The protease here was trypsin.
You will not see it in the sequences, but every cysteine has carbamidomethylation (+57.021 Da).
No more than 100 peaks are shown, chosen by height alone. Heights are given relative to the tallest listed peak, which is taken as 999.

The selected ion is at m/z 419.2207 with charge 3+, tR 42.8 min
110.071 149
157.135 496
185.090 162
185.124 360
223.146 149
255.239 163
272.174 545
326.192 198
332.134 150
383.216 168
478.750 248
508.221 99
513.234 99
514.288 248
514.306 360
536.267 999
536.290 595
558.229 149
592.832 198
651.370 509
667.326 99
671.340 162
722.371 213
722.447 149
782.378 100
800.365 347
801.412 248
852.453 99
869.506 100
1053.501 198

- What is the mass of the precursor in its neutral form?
  In daltons, 1254.640, from (m/z − 1.00728) × 3.

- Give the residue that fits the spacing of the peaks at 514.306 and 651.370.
  Gap 137.064: histidine (H), residue mass 137.059.

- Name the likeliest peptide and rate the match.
    ALDSFAHLEPR | 99%

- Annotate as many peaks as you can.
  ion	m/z
imm. H	110.071
a2	157.135
y2	272.174
y8 2+	478.750
y4	514.306
y9 2+	536.267
y5	651.370
y7-NH3	852.453
y9-H2O	1053.501

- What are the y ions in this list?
  y2, y4, y5, y8 and y9.

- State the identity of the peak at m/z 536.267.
  That's y9 2+ at m/z 536.267, in other words the last 9 residues (DSFAHLEPR), charge 2+.

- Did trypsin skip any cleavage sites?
  There are none.